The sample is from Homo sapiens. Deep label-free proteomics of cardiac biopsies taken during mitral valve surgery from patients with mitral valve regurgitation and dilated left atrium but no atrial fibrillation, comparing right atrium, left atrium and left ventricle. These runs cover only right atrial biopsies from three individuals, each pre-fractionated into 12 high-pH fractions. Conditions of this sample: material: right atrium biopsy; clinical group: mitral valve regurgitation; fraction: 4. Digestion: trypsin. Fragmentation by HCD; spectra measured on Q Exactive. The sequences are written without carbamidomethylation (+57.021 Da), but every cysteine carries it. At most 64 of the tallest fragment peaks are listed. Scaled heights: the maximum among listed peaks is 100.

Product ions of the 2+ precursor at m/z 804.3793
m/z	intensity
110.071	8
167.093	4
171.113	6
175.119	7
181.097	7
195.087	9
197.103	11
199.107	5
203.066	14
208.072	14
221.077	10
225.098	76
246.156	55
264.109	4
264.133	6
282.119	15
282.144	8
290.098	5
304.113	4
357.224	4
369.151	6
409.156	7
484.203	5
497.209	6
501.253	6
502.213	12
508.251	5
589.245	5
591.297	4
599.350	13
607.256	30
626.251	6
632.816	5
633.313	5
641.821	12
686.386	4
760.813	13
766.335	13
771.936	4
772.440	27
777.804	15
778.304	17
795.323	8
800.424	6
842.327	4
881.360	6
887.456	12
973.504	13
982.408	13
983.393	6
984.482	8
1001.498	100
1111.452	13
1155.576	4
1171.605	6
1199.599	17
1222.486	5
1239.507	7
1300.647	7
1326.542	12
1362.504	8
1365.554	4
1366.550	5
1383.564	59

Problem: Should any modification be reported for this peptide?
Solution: No, nothing to report.

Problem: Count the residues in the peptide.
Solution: It has 16 residues.

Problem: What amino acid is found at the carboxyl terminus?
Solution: Serine [S].

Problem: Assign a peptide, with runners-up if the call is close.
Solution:
- LSRLESGGSNPTTSDS (confidence 99%)

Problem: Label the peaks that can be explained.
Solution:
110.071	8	unknown
167.093	4	unknown
171.113	6	unknown
175.119	7	unknown
181.097	7	unknown
195.087	9	unknown
197.103	11	unknown
199.107	5	unknown
203.066	14	y2-H2O
208.072	14	unknown
221.077	10	y2
225.098	76	unknown
246.156	55	unknown
264.109	4	unknown
264.133	6	unknown
282.119	15	unknown
282.144	8	unknown
290.098	5	y3-H2O
304.113	4	internal TSD
357.224	4	b3
369.151	6	unknown
409.156	7	y4
484.203	5	unknown
497.209	6	unknown
501.253	6	b10++
502.213	12	internal PTTSD
508.251	5	unknown
589.245	5	y6-H2O
591.297	4	b12-H2O++
599.350	13	b5
607.256	30	y6
626.251	6	unknown
632.816	5	unknown
633.313	5	unknown
641.821	12	b13-H2O++
686.386	4	b6
760.813	13	unknown
766.335	13	unknown
771.936	4	unknown
772.440	27	unknown
777.804	15	unknown
778.304	17	unknown
795.323	8	unknown
800.424	6	b8
842.327	4	unknown
881.360	6	unknown
887.456	12	b9
973.504	13	a10
982.408	13	unknown
983.393	6	unknown
984.482	8	unknown
1001.498	100	b10
1111.452	13	unknown
1155.576	4	unknown
1171.605	6	a12
1199.599	17	b12
1222.486	5	unknown
1239.507	7	unknown
1300.647	7	b13
1326.542	12	unknown
1362.504	8	unknown
1365.554	4	unknown
1366.550	5	unknown
1383.564	59	unknown

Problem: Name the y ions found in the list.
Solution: y2, y4 and y6.

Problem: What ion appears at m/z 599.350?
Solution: At m/z 599.350 the ion is b5, which denotes the first 5 residues (LSRLE), charge 1+.

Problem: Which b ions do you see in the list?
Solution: b3, b5, b6, b8, b9, b10, b12 and b13.